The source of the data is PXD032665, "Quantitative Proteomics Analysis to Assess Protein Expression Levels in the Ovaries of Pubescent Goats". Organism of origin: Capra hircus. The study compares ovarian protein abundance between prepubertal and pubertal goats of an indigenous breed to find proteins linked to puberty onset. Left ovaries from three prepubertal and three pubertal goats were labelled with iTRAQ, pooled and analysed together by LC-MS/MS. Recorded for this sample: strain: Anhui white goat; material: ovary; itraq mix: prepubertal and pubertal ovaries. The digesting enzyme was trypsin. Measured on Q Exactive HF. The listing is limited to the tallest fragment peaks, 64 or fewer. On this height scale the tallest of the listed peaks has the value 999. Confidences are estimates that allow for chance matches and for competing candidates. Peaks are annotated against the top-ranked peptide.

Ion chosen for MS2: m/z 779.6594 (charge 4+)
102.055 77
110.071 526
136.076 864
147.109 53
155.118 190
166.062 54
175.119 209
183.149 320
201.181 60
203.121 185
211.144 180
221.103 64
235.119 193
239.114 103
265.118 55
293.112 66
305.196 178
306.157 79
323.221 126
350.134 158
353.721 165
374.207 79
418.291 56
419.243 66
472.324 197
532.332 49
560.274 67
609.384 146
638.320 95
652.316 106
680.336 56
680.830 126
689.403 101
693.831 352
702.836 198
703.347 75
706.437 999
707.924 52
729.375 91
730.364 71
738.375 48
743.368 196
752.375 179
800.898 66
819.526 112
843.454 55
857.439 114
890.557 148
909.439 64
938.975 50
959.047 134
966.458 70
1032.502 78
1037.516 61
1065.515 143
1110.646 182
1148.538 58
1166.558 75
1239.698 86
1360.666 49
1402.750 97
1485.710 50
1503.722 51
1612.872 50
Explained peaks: immonium E at 102.055, immonium H at 110.071, immonium Y at 136.076, y1 at 175.119, int. PI-CO at 183.149, int. PI at 211.144, int. TH-H2O at 221.103, int. PH at 235.119, int. TH at 239.114, int. YE-CO at 265.118, int. YE at 293.112, y5++ at 305.196, int. PHA at 306.157, int. YEG at 350.134, y6++ at 353.721, int. PIY at 374.207, int. ALPH at 419.243, y4 at 472.324, int. PIYEG at 560.274, y5 at 609.384, b10++ at 652.316, y6-NH3 at 689.403, b11-H2O++ at 693.831, b11++ at 702.836, y6 at 706.437, b12-H2O++ at 743.368, b12++ at 752.375, b13++ at 800.898, y7 at 819.526, b14++ at 857.439, y8 at 890.557, b6 at 909.439, b15++ at 938.975, b7 at 966.458, b8 at 1065.515, y10 at 1110.646, b9-H2O at 1148.538, b9 at 1166.558, y11 at 1239.698, y12 at 1402.750, b12-H2O at 1485.710, b12 at 1503.722, y14 at 1612.872
Likeliest peptide: [+304.2054]-VMDSGDGVTHTVPIYEGYALPHAILR (confidence 99%)
Mods: an iTRAQ 8-plex tag on the N-terminus; Chemical formula: C133[13C]7H219N36[15N]O41S; Precursor mass error: -1.0 ppm; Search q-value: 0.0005; Cleavage: one end was not made by the enzyme; Order not shown by the fragments: V1-D6, G17-Y18, A23-L25